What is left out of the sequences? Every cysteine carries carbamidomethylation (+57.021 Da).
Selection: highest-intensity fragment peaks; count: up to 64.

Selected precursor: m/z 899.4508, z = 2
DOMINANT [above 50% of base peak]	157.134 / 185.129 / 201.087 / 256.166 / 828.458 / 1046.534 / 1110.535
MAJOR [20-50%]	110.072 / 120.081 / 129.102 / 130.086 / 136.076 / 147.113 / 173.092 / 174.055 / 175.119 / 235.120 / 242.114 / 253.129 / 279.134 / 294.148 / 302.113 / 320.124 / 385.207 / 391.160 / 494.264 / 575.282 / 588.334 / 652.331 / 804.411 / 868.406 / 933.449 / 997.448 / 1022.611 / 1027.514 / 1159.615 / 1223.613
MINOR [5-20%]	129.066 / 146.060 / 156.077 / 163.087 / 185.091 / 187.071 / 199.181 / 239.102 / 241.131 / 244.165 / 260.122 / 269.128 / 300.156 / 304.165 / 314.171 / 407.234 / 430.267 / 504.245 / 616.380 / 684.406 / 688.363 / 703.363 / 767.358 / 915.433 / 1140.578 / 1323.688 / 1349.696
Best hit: AIAEW(+3.99)LLETDGTSLM(+15.99)K [0.90]
Mods: oxidation to kynurenine on W5 and oxidation on M15 | Theoretical neutral mass: 1796.8866 Da | Precursor error: +0.2 ppm | Matched intensity: 55% | Bond coverage: 13 of 15 | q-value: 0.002
Fragment assignments: 129.102 is y1-18, 130.086 is y1-17, 147.113 is y1, 157.134 is a2, 185.129 is b2, 256.166 is b3, 294.148 is y2, 314.171 is int(IAE), 385.207 is b4, 391.160 is int(AEW(+3.99)), 407.234 is y3, 430.267 is y4-64, 494.264 is y4, 504.245 is int(IAEW(+3.99)), 575.282 is b5, 588.334 is y6-64, 652.331 is y6, 688.363 is b6, 703.363 is y7-64, 767.358 is y7, 804.411 is y8-64, 868.406 is y8, 933.449 is y9-64, 997.448 is y9, 1046.534 is y10-64, 1110.535 is y10, 1159.615 is y11-64, 1223.613 is y11, 1349.696 is y12-64

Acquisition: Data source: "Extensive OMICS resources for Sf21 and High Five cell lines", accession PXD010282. The study's record names Spodoptera frugiperda and Trichoplusia ni. Experimental condition: strain: Sf21; material: cells; extract: tryptic peptides, high pH reversed-phase prefractionated; method: MaxQuant Andromeda peak list, HCD FTMS. Protein digestion was performed with trypsin. The software merged each recognised isotope cluster into one peak at charge 1.